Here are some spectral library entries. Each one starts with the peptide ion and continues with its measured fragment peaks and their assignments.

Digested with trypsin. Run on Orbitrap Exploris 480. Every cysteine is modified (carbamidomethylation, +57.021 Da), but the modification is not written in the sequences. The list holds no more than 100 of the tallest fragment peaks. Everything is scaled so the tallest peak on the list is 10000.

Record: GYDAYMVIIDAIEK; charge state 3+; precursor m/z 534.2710
136.076 (10000) [immonium Y]
688.387 (8853) [y6]
193.097 (8154) [a2]
801.471 (7354) [y7]
575.303 (7183) [y5]
350.135 (3699) [int(YDA)]
590.277 (3552)
300.156 (3369) [int(IDA)]
900.542 (3318) [y8]
276.156 (2991) [y2]
258.145 (2744) [y2-H2O]
460.278 (2659) [y4]
413.240 (2333) [int(IIDA)]
689.344 (2209)
552.248 (2201)
407.155 (1989) [b4]
389.240 (1908) [y3]
336.119 (1881) [b3]
187.072 (1858) [int(DA)]
120.081 (1836)
147.113 (1715) [y1]
132.102 (1697)
129.102 (1672) [y1-H2O]
481.175 (1594) [int(DAYM)]
543.240 (1570)
727.363 (1519)
570.219 (1511) [b5]
199.181 (1465) [int(II-CO)]
873.469 (1414)
221.092 (1309) [b2]
701.262 (1294) [b6]
229.119 (1265) [int(ID)]
1044.414 (1174)
388.243 (1162)
944.506 (1080)
656.324 (988)
1031.583 (977) [y9]
346.208 (966)
185.165 (947) [int(VI-CO)]
141.066 (941)
133.043 (941)
589.294 (925)
159.077 (909) [int(DA-CO)]
305.114 (906)
385.244 (905)
235.108 (898) [int(AY)]
240.134 (877)
185.129 (876) [int(AI)]
267.149 (875)
342.202 (874) [int(IID)]
207.113 (848) [int(AY-CO)]
665.332 (844)
245.187 (836)
798.402 (831)
157.133 (817) [int(AI-CO)]
246.127 (814)
580.243 (800)
295.144 (772)
295.111 (737) [int(YM)]
969.603 (735)
357.177 (726)
445.172 (710)
274.122 (699)
201.124 (696) [int(ID-CO)]
429.198 (695) [int(DAIE)]
461.237 (694)
405.177 (680)
472.204 (674)
286.141 (664)
267.117 (643) [int(YM-CO)]
572.268 (630)
256.167 (612)
468.175 (609)
461.201 (592)
227.176 (590) [int(II)]
542.224 (578) [a5]
538.197 (556)
512.307 (549)
213.160 (534) [int(VI)]
258.109 (532)
424.186 (532)
374.135 (531)
366.148 (522) [int(AYM)]
243.134 (515) [int(IE)]
175.119 (503)
311.172 (497)
279.098 (486) [int(YD)]
638.317 (481)
467.158 (475)
442.230 (472)
275.172 (467)
244.094 (461)
800.330 (450) [b7]
673.265 (450) [a6]
371.192 (445)
614.278 (437)
219.113 (435)
203.121 (432)
454.194 (430)
669.289 (425)
Confidence: 0.99

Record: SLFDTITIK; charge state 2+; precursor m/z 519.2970
173.128 (10000) [a2]
837.471 (6685) [y7]
120.081 (6401) [immonium F]
504.318 (3918)
690.404 (3337) [y6]
136.076 (3276)
201.123 (2776) [b2]
147.113 (2214) [y1]
442.277 (2117)
575.376 (1921) [y5]
187.144 (1791)
805.427 (1781)
215.139 (1777)
299.062 (1729)
923.497 (1722)
129.102 (1709) [y1-H2O]
763.423 (1539)
399.166 (1527)
260.197 (1511) [y2]
361.245 (1456) [y3]
175.119 (1370)
249.160 (1226)
285.228 (1183)
110.071 (1156)
560.270 (1135)
677.368 (1027)
130.086 (1014) [y1-NH3]
822.448 (1003)
694.393 (936)
364.150 (861) [int(FDT)]
159.092 (833)
197.129 (804)
281.051 (793)
413.203 (778)
612.385 (749)
171.113 (734)
578.279 (728)
819.464 (701) [y7-H2O]
245.129 (691)
542.259 (686)
259.122 (659)
221.104 (627)
382.216 (618)
149.045 (604)
358.213 (570)
142.123 (554)
263.103 (554)
221.643 (531)
512.250 (517)
457.229 (513)
415.036 (512)
233.165 (500)
465.292 (500)
773.489 (496)
344.976 (493)
169.133 (492)
183.149 (474)
292.142 (449)
474.329 (447) [y4]
346.139 (446) [int(FDT-H2O)]
242.150 (428)
230.114 (408)
876.460 (400)
577.313 (399)
166.086 (396)
235.107 (395)
261.159 (393)
234.153 (391)
655.349 (388)
243.134 (386)
666.370 (381)
569.392 (364)
129.066 (359)
211.144 (356)
484.255 (338)
447.200 (332)
359.028 (328)
252.181 (327)
431.217 (326) [int(DTIT)]
298.176 (323)
659.342 (312) [b6-H2O]
683.419 (310)
672.395 (302) [y6-H2O]
804.441 (296)
567.273 (281)
1013.647 (272)
302.113 (267)
473.306 (263)
933.484 (259)
480.289 (257)
425.251 (245)
788.451 (242)
673.356 (236)
301.129 (236)
407.266 (233)
647.348 (231)
319.140 (228)
639.310 (223)
477.239 (218)
610.297 (215)
Confidence: 0.99

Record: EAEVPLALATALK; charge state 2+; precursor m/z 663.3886
897.576 (10000) [y9]
330.130 (2407) [b3]
687.439 (1306) [y7]
312.119 (1279) [b3-H2O]
120.081 (1260)
229.119 (1242) [int(EV)]
201.087 (1093) [b2]
884.451 (1080)
183.076 (1071) [b2-H2O]
136.076 (958)
998.402 (923)
980.387 (877)
129.102 (784) [y1-H2O]
201.123 (760) [int(EV-CO)]
800.525 (737) [y8]
638.386 (734)
143.118 (688)
620.377 (623)
173.092 (600) [a2]
983.521 (579)
503.319 (574) [y5]
284.124 (551)
1097.600 (546)
228.135 (542)
155.081 (521)
616.403 (517) [y6]
270.181 (517)
282.182 (497) [int(PLA)]
147.113 (495) [y1]
549.341 (480)
207.113 (468)
432.283 (454) [y4]
466.302 (450) [int(PLALA)]
183.113 (447)
110.071 (439)
183.149 (437) [int(PL-CO)]
130.050 (434)
242.077 (432)
341.218 (395)
234.145 (395)
870.307 (376)
249.160 (349)
1125.683 (348) [y11]
233.165 (341)
879.565 (341) [y9-H2O]
395.265 (332) [int(PLAL)]
185.056 (323)
235.108 (318)
211.144 (316) [int(PL)]
751.472 (316)
567.352 (313) [int(PLALAT)]
996.644 (308) [y10]
175.119 (294)
260.089 (282)
433.245 (278)
342.201 (268)
185.165 (264)
130.086 (255) [y1-NH3]
680.362 (253)
175.071 (247)
215.139 (229)
277.155 (228)
383.193 (219)
371.167 (219)
1138.598 (218)
185.129 (214) [int(LA)]
242.150 (210)
197.129 (209) [int(VP)]
997.661 (207)
827.426 (206)
436.256 (201)
243.134 (192)
365.182 (191)
157.133 (188) [int(LA-CO)]
199.181 (183)
736.846 (177)
211.108 (176) [int(EV-H2O)]
357.215 (168) [int(ALAT)]
246.182 (158)
1001.538 (154)
148.061 (150)
1091.537 (146)
367.270 (144)
772.371 (143)
1096.604 (140)
334.177 (138)
405.251 (136)
719.444 (135)
733.461 (135)
1097.461 (134)
401.204 (133)
302.135 (133) [a3]
300.156 (132) [int(AEV)]
261.160 (132)
1020.505 (132)
755.282 (131)
401.287 (130)
353.219 (129)
438.308 (124)
339.203 (124)
Confidence: 0.99

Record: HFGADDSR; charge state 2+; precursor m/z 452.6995
110.071 (10000) [immonium H]
175.119 (8741) [y1]
322.187 (7490)
768.316 (5846)
435.242 (2860)
639.272 (2836)
905.375 (2587)
499.319 (2313)
584.194 (2311)
417.232 (2046)
620.263 (1985) [y6]
267.109 (1800)
767.331 (1688) [y7]
524.246 (1541)
555.309 (1521)
239.114 (1497)
262.152 (1385) [y2]
249.160 (1172)
543.353 (1168)
136.076 (1045)
158.092 (866) [y1-NH3]
257.140 (808) [a2]
271.177 (745)
285.135 (698) [b2]
305.161 (656)
129.102 (655)
249.099 (651)
750.305 (643) [y7-NH3]
120.081 (515) [immonium F]
277.155 (476)
566.182 (468)
661.317 (464)
251.150 (429)
221.103 (412)
548.173 (379)
138.066 (346)
231.133 (345)
112.087 (344) [immonium R-NH3]
434.259 (339)
377.179 (301) [y3]
313.209 (283)
115.086 (279)
751.299 (245)
382.136 (228)
469.167 (224)
364.126 (217)
223.156 (186)
873.422 (183)
423.229 (181)
421.728 (176)
577.406 (174)
194.092 (170)
443.740 (170)
643.248 (166) [b6]
157.134 (166)
435.181 (165)
251.167 (163)
176.082 (157)
447.138 (156)
370.165 (151)
190.097 (148)
703.268 (146)
429.125 (132)
311.218 (130)
776.344 (127)
622.248 (125)
321.155 (122)
130.086 (119)
420.187 (119)
345.687 (119)
288.203 (118)
304.177 (114)
410.249 (114)
147.113 (112)
117.074 (107)
345.219 (102)
Confidence: 0.95